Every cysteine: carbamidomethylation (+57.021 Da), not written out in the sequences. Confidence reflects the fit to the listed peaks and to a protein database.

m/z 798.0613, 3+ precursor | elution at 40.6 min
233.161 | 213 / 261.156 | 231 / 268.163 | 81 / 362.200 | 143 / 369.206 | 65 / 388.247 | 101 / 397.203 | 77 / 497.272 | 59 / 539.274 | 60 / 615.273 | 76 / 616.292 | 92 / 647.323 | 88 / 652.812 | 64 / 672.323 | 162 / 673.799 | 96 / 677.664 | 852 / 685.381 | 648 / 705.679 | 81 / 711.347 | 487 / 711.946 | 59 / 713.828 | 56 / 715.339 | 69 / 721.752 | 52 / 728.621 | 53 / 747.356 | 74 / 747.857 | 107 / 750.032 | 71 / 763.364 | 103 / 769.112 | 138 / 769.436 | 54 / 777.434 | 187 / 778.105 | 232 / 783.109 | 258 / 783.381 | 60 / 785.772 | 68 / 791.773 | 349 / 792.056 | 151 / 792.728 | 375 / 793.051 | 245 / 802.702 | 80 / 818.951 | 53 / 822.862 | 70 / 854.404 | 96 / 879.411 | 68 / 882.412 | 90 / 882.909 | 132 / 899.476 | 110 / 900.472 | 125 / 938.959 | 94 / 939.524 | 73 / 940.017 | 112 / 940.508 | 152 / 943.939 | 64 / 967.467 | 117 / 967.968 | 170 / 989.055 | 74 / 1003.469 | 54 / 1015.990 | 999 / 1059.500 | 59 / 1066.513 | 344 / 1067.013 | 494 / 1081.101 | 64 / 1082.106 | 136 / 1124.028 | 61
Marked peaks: 233.161 a2+; 261.156 b2+; 268.163 internal PGL; 362.200 b3+; 388.247 y3+; 539.274 internal PEALQ; 647.323 y11++; 677.664 y18+++; 685.381 y6+; 711.347 y19+++; 747.356 b13++; 747.857 b13++ isotope; 763.364 y13++; 783.381 y7-NH3+; 792.056 prec-H2O+++; 854.404 b15++; 882.412 y15++; 882.909 y15++ isotope; 899.476 y8+; 900.472 y8+ isotope; 938.959 y16++; 1015.990 y18++; 1059.500 b19++; 1066.513 y19++; 1067.013 y19++ isotope
Proposed sequence: FLTPGLTHTMEQHVDPEALQK
Match confidence: near certain, 99%
Mods: none
Theoretical neutral mass: 2391.1893 Da
Explained intensity: 58%
Order not shown by the fragments: F1-L2, P4-G5, T7-H8, T9-M10, E11-H13, V14-D15, P16-A18, Q20-K21

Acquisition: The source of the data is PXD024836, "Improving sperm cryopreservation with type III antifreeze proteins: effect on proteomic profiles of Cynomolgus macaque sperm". Washed sperm were sonicated in lysis buffer, and protein was quantified by BCA and digested with trypsin. Peptides were separated on a 25 cm C18 column with a nanoElute UHPLC and analysed label-free on a timsTOF Pro in PASEF mode. The sample: organism: Macaca fascicularis; material: sperm. Digested with trypsin. Spectrometer: timsTOF Pro.